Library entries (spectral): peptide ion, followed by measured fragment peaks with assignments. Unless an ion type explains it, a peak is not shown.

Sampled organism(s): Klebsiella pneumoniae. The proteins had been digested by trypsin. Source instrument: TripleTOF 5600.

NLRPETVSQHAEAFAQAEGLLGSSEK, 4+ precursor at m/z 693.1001
86.0953   66 "imm L/I"
102.0552   21 "imm E"
120.0788   41 "imm F"
147.1131   31 "y1"
258.1492   51 "y2-H2O"
363.1866   24 "y3"
384.2331   17 "b3"
507.2372   69 "y5"
610.3398   46 "b5"
620.3151   42 "y6"
733.4083   21 "y7"
790.4379   55 "y8"
810.4616   62 "b7"
879.4714   21 "b8-H2O"
897.4901   35 "b8"
901.4562   21 "y9-H2O"
919.4548   36 "y9"
1025.5422   100 "b9"
1134.5980   21 "a10"
1162.6001   34 "b10"
1233.6189   34 "b11"
1362.6830   86 "b12"
1433.7286   75 "b13"
1580.7784   60 "b14"
Confidence in the match: 99%

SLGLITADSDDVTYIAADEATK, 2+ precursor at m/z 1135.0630
173.1284   35 "a2"
183.1120   6 "b2-H2O"
201.1230   37 "b2"
240.1319   9 "b3-H2O"
248.1605   8 "y2"
258.1448   100 "b3"
284.1954   9 "int LGL"
319.1974   8 "y3"
343.2328   50 "a4"
353.2159   11 "b4-H2O"
371.2287   18 "b4"
448.2408   15 "y4"
634.3007   14 "y6"
705.3426   44 "y7"
818.4232   14 "y8"
981.4763   12 "y9"
Confidence in the match: 99%

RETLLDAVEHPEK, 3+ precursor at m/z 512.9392
110.0716   67 "imm H"
129.1025   31 "y1-H2O"
130.0863   20 "y1-NH3"
147.1129   29 "y1"
159.0752   4 "int DA-CO"
187.0722   4 "int DA"
199.1084   15 "int PE-CO"
201.1240   12 "int LD-CO"
227.1032   19 "int PE"
229.1180   13 "int LD"
235.1199   14 "int HP"
249.0982   11 "int EH-H2O"
258.1456   4 "y2-H2O"
267.1082   10 "int EH"
276.1552   4 "y2"
286.1495   4 "b2"
359.2019   6 "a3"
366.1752   9 "int VEH"
373.2084   70 "y3"
387.1989   39 "b3"
437.2142   6 "int AVEH"
472.2865   37 "a4"
492.2584   18 "y4-H2O"
500.2834   100 "b4"
510.2694   11 "y4"
585.3712   13 "a5"
613.3691   21 "b5"
621.3010   6 "y5-H2O"
639.3073   14 "y5"
728.3941   82 "b6"
738.3750   14 "y6"
799.4297   21 "b7"
809.4113   10 "y7"
924.4287   13 "y8"
1027.5500   6 "b9"
Confidence in the match: 99%

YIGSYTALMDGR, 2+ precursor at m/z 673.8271
86.0941   70 "imm L/I"
175.1158   33 "y1"
232.1364   81 "y2"
249.1578   100 "a2"
1013.4550   19 "y9"
1070.4723   51 "y10"
Confidence in the match: 99%